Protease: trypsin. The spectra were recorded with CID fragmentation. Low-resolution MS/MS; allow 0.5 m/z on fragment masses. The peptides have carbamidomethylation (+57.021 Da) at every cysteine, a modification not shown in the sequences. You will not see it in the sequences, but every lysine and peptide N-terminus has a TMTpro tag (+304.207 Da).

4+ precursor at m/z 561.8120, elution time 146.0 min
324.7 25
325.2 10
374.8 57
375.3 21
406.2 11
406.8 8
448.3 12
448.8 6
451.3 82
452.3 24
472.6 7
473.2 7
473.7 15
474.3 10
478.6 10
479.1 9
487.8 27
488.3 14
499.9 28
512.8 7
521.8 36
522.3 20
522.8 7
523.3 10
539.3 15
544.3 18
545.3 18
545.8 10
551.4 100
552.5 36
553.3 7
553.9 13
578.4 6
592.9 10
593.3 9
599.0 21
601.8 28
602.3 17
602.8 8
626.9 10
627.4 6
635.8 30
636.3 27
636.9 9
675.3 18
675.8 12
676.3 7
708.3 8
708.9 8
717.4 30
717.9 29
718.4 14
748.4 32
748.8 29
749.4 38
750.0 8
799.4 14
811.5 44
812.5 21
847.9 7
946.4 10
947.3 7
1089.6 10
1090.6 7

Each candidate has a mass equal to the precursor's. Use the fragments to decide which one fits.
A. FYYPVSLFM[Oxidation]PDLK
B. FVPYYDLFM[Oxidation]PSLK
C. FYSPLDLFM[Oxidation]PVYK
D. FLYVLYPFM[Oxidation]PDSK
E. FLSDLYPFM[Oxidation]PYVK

Answer: B
Matched b and y ions by option: 3 for A, 13 for B, 6 for C, 7 for D and 6 for E.

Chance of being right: 85%
Competing matches: FVPYYDIFM[Oxidation]PSLK (15%)
Peaks accounted for, assuming the first: 551.4 b2, 451.3 y1, 374.8 y4++, 811.5 b4, 552.5 b2 isotope, 521.8 y6++, 748.4 y4, 717.4 y9++, 635.8 y8++, 748.8 b9++, 601.8 b7++, 812.5 b4 isotope, 675.3 b8++, 545.3 b6++, 448.3 y5++, 592.9 b7-H2O++, 1089.6 b6, 708.3 y9-H2O++, 512.8 y6-H2O++, 847.9 y11++, 1090.6 b6 isotope, 578.4 y7++